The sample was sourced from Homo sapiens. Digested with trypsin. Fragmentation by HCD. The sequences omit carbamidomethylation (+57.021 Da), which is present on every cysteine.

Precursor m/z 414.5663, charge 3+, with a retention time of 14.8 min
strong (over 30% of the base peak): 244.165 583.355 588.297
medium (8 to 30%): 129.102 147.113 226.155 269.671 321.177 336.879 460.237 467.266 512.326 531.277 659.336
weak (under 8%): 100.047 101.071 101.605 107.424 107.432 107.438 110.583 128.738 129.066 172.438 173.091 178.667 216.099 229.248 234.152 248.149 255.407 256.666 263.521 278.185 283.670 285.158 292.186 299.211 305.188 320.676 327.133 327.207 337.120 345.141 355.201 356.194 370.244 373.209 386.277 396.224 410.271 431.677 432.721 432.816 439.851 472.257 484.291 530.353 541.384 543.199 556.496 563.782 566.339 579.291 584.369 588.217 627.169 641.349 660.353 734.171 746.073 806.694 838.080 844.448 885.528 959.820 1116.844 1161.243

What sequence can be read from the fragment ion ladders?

The 3+ precursor at m/z 414.5663 corresponds to a neutral mass of 1240.677 Da.

y ladder (C-terminus first), start = water + proton (19.018):
y1 147.113: +128.095 = K
y2 244.165: +97.052 = P
y3 373.209: +129.044 = E
y4 460.237: +87.028 = S
y5 531.277: +71.040 = A
y6 588.297: +57.020 = G
y7 659.336: +71.039 = A
The last y ion falls 582.35 short of MH+, which corresponds to a gap of unknown composition

b series (read from the N-terminus; start 1.007, a proton):
b ion 299.211: +298.204 = a gap of unknown composition
b ion 512.326: +213.115 = possibly G + R, or N + V (order not shown)
b ion 583.355: +71.029 = A

Result: {298.204}{213.115}AAGASEPK, incomplete where a mass is shown.

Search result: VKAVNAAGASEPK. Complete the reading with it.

298.204 = VKA (calculated 298.200)
213.115 = VN (calculated 213.111)
Peptide mass: 1240.678 Da (calculated).

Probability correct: 0.99
Fragment matches:
| m/z | ion |
|---|---|
| 147.113 | y1 |
| 244.165 | y2 |
| 373.209 | y3 |
| 460.237 | y4 |
| 531.277 | y5 |
| 588.297 | y6 |
| 659.336 | y7 |
| 299.211 | b3 |
| 512.326 | b5 |
| 256.666 | b5(2+) |
| 583.355 | b6 |
| 292.186 | b6(2+) |
| 129.102 | y1-H2O |
| 226.155 | y2-H2O |
| 355.201 | y3-H2O |
| 248.149 | b5-NH3(2+) |
| 566.339 | b6-NH3 |
| 283.670 | b6-NH3(2+) |
| 101.071 | AG-CO internal |
| 129.066 | AG internal |
| 216.099 | GAS internal |
| 285.158 | AVN internal |
| 345.141 | GASE internal |
| 356.194 | AVNA internal |